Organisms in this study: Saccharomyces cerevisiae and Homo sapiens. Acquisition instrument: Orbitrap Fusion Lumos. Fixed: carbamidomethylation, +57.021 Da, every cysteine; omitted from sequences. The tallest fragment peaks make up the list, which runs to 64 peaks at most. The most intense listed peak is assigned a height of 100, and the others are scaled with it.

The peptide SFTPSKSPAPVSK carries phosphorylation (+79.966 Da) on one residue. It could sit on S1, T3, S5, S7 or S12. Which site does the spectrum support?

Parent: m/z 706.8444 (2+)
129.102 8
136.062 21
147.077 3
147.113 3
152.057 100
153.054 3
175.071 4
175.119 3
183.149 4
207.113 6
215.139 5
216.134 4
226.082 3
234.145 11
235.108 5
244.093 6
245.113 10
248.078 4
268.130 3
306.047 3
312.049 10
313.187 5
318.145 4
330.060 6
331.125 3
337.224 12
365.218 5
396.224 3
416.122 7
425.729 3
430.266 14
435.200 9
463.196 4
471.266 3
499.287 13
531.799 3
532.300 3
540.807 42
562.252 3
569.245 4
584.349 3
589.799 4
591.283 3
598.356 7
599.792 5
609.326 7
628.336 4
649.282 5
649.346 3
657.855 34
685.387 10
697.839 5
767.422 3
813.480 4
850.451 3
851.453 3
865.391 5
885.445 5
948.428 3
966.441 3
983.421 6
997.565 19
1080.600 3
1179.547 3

Evidence: b2 at 235.108 and y11^2+ at 589.799. Fits T3. Does not fit S1. A fit to b3 at 416.122, y10^2+ at 499.287 and y10 at 997.565 is obtained with T3 and not with S5. Agreement with y10^2+ at 499.287, y7 at 685.387 and y10 at 997.565 is found for T3 but not for S7. The modification lies on T3, hence SFT[Phospho]PSKSPAPVSK.

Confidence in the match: confident
Peak annotations:
ion	m/z
y1-H2O	129.102
y1	147.113
a2	207.113
y2-H2O	216.134
y2	234.145
b2	235.108
int(PSK)	313.187
b3-H3PO4	318.145
int(PAPV)	365.218
b3	416.122
y4	430.266
y10^2+	499.287
y11-H3PO4^2+	540.807
y11^2+	589.799
y6	598.356
p-H3PO4^2+	657.855
y7	685.387
p-H2O^2+	697.839
y8	813.480
b9-H3PO4	885.445
b9	983.421
y10	997.565
y11-H3PO4	1080.600
b11	1179.547